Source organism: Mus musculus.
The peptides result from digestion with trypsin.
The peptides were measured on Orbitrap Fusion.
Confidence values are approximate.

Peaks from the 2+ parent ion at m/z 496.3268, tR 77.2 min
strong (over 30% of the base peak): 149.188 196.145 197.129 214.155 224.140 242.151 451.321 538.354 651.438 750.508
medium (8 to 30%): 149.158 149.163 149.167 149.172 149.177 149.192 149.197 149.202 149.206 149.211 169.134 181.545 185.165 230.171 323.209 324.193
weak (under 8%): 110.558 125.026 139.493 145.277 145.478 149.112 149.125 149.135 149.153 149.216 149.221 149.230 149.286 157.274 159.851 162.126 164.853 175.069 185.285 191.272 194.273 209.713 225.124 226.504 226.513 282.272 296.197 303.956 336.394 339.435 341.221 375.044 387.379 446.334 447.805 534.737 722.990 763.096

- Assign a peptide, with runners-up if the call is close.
  GAIVLSK[+304.2071] (90%)

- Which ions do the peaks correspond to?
  y1 +K[+304.2071] 451.321
y2 +S 538.354
y3 +L 651.438
y4 +V 750.508
b3 +GAI 242.151
b4 +V 341.221
b3-H2O 224.140
b4-H2O 323.209
a3 214.155

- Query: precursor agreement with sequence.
  Against the calculated m/z of 496.3272, the error is -0.8 ppm.